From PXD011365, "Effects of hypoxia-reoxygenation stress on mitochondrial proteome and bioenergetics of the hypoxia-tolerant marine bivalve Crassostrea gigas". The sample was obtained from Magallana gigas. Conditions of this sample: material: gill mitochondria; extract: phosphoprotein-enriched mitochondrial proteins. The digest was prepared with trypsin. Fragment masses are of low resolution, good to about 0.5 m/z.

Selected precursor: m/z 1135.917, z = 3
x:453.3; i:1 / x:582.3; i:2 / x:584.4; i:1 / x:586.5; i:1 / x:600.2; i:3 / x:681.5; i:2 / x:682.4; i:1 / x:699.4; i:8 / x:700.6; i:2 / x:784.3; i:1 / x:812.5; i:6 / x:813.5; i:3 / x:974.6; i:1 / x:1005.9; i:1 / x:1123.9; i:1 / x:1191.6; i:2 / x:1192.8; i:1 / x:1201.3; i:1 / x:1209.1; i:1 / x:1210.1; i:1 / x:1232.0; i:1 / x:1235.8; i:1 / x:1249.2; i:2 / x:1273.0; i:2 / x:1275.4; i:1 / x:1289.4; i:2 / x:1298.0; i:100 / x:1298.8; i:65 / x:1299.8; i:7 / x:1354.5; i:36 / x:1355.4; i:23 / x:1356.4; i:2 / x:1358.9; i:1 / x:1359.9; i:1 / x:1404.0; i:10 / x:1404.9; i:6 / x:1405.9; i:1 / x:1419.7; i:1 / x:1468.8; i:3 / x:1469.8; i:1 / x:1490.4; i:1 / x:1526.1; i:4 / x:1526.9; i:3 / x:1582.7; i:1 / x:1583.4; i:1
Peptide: EIIDEVLPDVPVVMLEETSHSVWVNSEALR (0.90)
Modified residues: none; Monoisotopic mass: 3404.7174 Da; Bonds covered: 4 of 29; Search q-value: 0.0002; Stretches of unproven order: E1-I3, D4-E5, P8-R30
Marked peaks:
x:453.3; i:1; assignment:? / x:582.3; i:2; assignment:? / x:584.4; i:1; assignment:? / x:586.5; i:1; assignment:? / x:600.2; i:3; assignment:b5+ / x:681.5; i:2; assignment:? / x:682.4; i:1; assignment:? / x:699.4; i:8; assignment:b6+ / x:700.6; i:2; assignment:? / x:784.3; i:1; assignment:? / x:812.5; i:6; assignment:b7+ / x:813.5; i:3; assignment:b7+ iso1 / x:974.6; i:1; assignment:? / x:1005.9; i:1; assignment:? / x:1123.9; i:1; assignment:? / x:1191.6; i:2; assignment:? / x:1192.8; i:1; assignment:? / x:1201.3; i:1; assignment:? / x:1209.1; i:1; assignment:? / x:1210.1; i:1; assignment:? / x:1232.0; i:1; assignment:? / x:1235.8; i:1; assignment:? / x:1249.2; i:2; assignment:? / x:1273.0; i:2; assignment:? / x:1275.4; i:1; assignment:? / x:1289.4; i:2; assignment:? / x:1298.0; i:100; assignment:y23++ / x:1298.8; i:65; assignment:? / x:1299.8; i:7; assignment:? / x:1354.5; i:36; assignment:y24++ / x:1355.4; i:23; assignment:? / x:1356.4; i:2; assignment:? / x:1358.9; i:1; assignment:? / x:1359.9; i:1; assignment:? / x:1404.0; i:10; assignment:y25++ / x:1404.9; i:6; assignment:? / x:1405.9; i:1; assignment:? / x:1419.7; i:1; assignment:? / x:1468.8; i:3; assignment:? / x:1469.8; i:1; assignment:? / x:1490.4; i:1; assignment:? / x:1526.1; i:4; assignment:y27++ / x:1526.9; i:3; assignment:? / x:1582.7; i:1; assignment:? / x:1583.4; i:1; assignment:?